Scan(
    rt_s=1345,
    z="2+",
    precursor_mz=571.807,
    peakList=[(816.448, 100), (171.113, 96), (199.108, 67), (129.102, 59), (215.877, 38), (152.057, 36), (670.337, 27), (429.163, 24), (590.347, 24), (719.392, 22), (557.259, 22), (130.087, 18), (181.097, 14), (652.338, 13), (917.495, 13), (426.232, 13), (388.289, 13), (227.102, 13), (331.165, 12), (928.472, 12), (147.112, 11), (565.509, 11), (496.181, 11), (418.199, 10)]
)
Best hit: GAPTPESDKLK (99%)
Mods: none
Share of listed intensity explained: 49%
Bond coverage: 6 of 10
Neutral mass: 1141.599 Da
Specificity: one end was not made by the enzyme
Peaks accounted for: 129.102: y(1)-H2O; 130.087: y(1)-NH3; 147.112: y(1); 388.289: y(3); 429.163: int PESD; 557.259: int PESDK; 590.347: y(5); 670.337: int PESDKL; 719.392: y(6); 816.448: y(7); 917.495: y(8)

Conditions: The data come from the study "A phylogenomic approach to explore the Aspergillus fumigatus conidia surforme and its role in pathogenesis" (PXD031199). Trypsin shaving of 1e9 conidia for 5 min at 37 C, filtered, acidified, dried; nanoLC (C18, 90 min gradient) on Q Exactive HF, Top15 DDA, positive mode. Conditions of this sample: material: conidial surface peptides (trypsin shaving); medium: potato dextrose agar. The proteins had been digested by trypsin. Run on Q Exactive HF.